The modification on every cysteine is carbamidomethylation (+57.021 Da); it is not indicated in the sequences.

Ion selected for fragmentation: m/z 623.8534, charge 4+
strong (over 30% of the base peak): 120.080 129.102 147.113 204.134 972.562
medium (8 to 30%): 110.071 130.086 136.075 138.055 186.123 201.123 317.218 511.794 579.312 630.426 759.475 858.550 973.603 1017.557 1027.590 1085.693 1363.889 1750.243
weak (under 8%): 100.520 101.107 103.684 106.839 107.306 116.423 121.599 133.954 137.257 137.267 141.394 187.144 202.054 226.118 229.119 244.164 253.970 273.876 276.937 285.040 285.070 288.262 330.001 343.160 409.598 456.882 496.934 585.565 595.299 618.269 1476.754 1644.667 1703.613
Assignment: GPRGTLRRDFNHINVELSLLGK
Probability correct: 0.90
Runners-up: nothing close
Modifications: none; Elemental formula: C109H182N36O31; Precursor mass error: +2.9 ppm; Bonds covered: 6 of 21; Protein match: Large ribosomal subunit protein uL6 (RPL9, P32969); Position in protein: 29-50; Taxon: Homo sapiens; Residues whose order the peaks leave open: G1-I13, N14-V15, L17-L19
Labelled peaks:
m/z 101.11: immonium K
m/z 110.07: immonium H
m/z 120.08: immonium F
m/z 129.10: y1-H2O
m/z 130.09: y1-NH3
m/z 147.11: y1
m/z 186.12: y2-H2O
m/z 201.12: LS internal
m/z 204.13: y2
m/z 229.12: VE internal
m/z 317.22: y3
m/z 343.16: NVE internal
m/z 630.43: y6
m/z 759.48: y7
m/z 972.56: y9

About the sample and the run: Biological source: Homo sapiens. Proteolysis: trypsin. MS2 fragmentation method: HCD.